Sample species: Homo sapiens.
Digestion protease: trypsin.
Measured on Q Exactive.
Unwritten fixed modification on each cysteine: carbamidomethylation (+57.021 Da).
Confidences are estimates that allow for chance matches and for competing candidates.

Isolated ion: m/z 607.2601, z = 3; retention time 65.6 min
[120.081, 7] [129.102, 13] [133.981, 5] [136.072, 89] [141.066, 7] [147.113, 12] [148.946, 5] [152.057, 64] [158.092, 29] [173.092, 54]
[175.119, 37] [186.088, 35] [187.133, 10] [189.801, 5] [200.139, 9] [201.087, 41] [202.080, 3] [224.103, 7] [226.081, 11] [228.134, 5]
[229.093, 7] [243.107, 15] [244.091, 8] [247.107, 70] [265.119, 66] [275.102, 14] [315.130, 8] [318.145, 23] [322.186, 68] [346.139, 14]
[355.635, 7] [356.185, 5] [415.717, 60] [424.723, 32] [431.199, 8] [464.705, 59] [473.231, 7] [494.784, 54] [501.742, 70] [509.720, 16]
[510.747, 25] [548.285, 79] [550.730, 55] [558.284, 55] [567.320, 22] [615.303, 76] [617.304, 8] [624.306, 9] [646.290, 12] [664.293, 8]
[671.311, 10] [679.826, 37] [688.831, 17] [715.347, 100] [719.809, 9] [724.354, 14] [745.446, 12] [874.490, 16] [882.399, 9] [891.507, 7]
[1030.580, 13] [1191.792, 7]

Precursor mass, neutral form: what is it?
In daltons, 1818.758, from (m/z − 1.00728) × 3.

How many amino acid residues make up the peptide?
15 residues.

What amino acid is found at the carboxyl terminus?
R, that is, arginine.

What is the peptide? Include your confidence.
EYAENIGDGRS(ph)PEFR
Conf.: 99%

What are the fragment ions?
175.119 -> y1 | 322.186 -> y2 | 548.285 -> y4 | 464.705 -> y7++ | 550.730 -> y9++ | 664.293 -> y11++ | 158.092 -> y1-NH3 | 617.304 -> y5-H3PO4 | 415.717 -> y7-H3PO4++ | 473.231 -> y8-H3PO4++ | 501.742 -> y9-H3PO4++ | 558.284 -> y10-H3PO4++ | 615.303 -> y11-H3PO4++ | 679.826 -> y12-H3PO4++ | 719.809 -> y12-H2O++ | 715.347 -> y13-H3PO4++ | 275.102 -> b2-H2O | 346.139 -> b3-H2O | 265.119 -> a2 | 173.092 -> internal-AE-CO | 200.139 -> internal-NI-CO | 201.087 -> internal-AE | 226.081 -> internal-EN-H2O | 228.134 -> internal-NI | 244.091 -> internal-EN | 315.130 -> internal-AEN | 120.081 -> F immonium

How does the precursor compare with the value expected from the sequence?
We calculate m/z 607.2597, so the error is +0.6 ppm.

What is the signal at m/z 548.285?
The peak at m/z 548.285 belongs to y4, i.e. the last 4 residues (PEFR), charge 1+.

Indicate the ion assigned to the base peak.
That's y13-H3PO4++ at m/z 715.347, in other words the last 13 residues (AENIGDGRSPEFR), charge 2+ after loss of phosphoric acid.

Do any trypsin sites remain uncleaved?
Cleavage was missed after R10, for a total of 1.